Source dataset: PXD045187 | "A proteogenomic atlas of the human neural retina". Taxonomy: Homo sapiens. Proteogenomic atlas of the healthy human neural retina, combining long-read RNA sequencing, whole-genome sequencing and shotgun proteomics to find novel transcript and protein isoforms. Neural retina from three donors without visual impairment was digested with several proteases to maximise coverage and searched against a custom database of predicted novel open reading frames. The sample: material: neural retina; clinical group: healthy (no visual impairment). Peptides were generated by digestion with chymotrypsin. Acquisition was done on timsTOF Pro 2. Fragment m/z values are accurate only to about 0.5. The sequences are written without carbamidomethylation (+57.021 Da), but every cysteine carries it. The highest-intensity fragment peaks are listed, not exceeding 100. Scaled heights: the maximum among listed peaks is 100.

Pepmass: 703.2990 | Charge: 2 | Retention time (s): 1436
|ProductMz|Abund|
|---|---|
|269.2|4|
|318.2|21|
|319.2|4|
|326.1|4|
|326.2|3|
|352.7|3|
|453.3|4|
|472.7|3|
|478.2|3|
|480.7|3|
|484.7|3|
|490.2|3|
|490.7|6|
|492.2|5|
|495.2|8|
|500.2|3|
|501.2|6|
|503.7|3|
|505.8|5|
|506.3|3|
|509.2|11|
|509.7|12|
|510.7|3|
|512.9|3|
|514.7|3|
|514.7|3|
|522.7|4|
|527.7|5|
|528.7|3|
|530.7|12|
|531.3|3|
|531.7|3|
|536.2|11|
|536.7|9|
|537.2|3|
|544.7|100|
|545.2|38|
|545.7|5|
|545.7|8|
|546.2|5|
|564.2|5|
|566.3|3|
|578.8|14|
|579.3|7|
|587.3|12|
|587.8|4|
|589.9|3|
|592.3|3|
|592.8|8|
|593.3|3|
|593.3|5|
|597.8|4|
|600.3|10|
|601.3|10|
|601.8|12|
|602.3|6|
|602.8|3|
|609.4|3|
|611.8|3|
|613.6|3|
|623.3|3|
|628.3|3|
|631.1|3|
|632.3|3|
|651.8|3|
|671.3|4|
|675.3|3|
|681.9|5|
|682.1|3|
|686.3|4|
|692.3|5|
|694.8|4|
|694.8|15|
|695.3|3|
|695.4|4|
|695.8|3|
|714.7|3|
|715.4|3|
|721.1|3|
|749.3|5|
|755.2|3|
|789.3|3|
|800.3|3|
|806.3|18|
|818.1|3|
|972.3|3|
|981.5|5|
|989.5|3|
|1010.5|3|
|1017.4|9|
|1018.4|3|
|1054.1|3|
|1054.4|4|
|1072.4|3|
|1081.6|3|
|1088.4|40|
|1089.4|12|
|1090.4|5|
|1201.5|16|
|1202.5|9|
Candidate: KCDCQGGPNALW
Chance of being right: 0.99
PTMs: only the fixed ones; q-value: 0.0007; Source protein: Retinoschisin (RS1, O15537); Protein positions: 39-50; Observed mass: 1404.583 Da; Peptide ends: one end was not made by the enzyme
Fragment assignments: 544.7 -> b10^2, 1088.4 -> b10, 318.2 -> y2, 806.3 -> b7, 1201.5 -> b11, 1089.4 -> b10 iso1, 509.2 -> b9^2, 536.2 -> a4, 600.3 -> y5, 1017.4 -> b9, 1202.5 -> b11 iso1, 749.3 -> b6, 692.3 -> b5, 564.2 -> b4, 1018.4 -> b9 iso1, 675.3 -> b5-NH3, 789.3 -> b7-NH3